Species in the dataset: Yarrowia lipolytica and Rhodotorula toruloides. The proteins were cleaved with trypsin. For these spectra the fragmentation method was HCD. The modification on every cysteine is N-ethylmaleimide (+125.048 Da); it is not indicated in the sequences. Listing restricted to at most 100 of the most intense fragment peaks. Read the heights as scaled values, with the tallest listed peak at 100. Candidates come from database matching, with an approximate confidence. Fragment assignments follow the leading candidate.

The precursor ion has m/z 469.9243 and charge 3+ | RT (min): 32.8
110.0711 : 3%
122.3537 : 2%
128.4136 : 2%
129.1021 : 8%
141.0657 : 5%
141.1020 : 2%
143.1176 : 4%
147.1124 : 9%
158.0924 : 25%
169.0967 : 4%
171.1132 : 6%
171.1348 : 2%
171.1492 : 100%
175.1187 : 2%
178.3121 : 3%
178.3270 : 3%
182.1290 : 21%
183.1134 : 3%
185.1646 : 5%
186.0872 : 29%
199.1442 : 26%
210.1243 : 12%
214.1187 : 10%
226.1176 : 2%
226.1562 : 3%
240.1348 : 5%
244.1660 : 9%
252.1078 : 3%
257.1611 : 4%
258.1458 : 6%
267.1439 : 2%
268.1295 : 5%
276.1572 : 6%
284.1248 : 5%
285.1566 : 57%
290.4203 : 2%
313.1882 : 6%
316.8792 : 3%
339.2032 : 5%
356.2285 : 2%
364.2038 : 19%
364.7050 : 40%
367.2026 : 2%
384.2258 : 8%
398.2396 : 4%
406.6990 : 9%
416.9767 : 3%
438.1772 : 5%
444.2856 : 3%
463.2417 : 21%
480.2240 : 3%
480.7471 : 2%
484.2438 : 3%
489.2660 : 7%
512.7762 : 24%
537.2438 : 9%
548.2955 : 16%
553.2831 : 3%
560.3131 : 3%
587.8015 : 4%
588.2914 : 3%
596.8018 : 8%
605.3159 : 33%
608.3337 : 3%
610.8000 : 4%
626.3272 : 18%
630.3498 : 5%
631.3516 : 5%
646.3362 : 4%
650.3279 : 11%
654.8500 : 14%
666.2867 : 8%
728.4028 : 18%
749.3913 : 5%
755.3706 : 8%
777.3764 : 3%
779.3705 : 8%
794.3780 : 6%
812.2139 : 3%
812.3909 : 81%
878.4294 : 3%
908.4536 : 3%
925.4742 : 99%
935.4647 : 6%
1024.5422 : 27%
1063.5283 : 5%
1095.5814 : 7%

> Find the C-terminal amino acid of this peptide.
Lysine (K)

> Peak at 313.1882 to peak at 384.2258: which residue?
Subtraction gives 71.0376, which matches the residue mass of alanine (A) (71.0371).

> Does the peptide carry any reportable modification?
No, none.

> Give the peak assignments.
m/z 147.1124: y1
m/z 276.1572: y2
m/z 489.2660: y4
m/z 626.3272: y5
m/z 755.3706: y6
m/z 812.3909: y7
m/z 406.6990: y7++
m/z 925.4742: y8
m/z 463.2417: y8++
m/z 1024.5422: y9
m/z 512.7762: y9++
m/z 1095.5814: y10
m/z 548.2955: y10++
m/z 605.3159: y11++
m/z 654.8500: y12++
m/z 199.1442: b2
m/z 313.1882: b3
m/z 384.2258: b4
m/z 129.1021: y1-H2O
m/z 258.1458: y2-H2O
m/z 794.3780: y7-H2O
m/z 908.4536: y8-NH3
m/z 596.8018: y11-NH3++
m/z 646.3362: y12-NH3++
m/z 367.2026: b4-NH3
m/z 171.1492: a2
m/z 356.2285: a4
m/z 143.1176: int(AV-CO)
m/z 158.0924: int(NA-CO)
m/z 171.1132: int(AV)
m/z 186.0872: int(NA)
m/z 214.1187: int(VN)
m/z 252.1078: int(HN)
m/z 285.1566: int(VNA)
m/z 398.2396: int(NAVL)
m/z 438.1772: int(GEHN)
m/z 480.2240: int(EHNV)
m/z 110.0711: immonium H

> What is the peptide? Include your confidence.
VVNAVLGEHNVEK - near certain, 99%